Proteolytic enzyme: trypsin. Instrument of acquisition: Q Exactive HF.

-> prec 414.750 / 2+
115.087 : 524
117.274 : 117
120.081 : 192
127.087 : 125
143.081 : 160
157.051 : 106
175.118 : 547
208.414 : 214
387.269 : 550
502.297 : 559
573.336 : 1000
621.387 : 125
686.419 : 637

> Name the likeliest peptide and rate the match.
{"AALADVLR": "very strong, 99%"}

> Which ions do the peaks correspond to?
573.34 -> y5+ | 686.42 -> y6+ | 502.30 -> y4+ | 387.27 -> y3+ | 175.12 -> y1+ | 115.09 -> a2+ | 143.08 -> b2+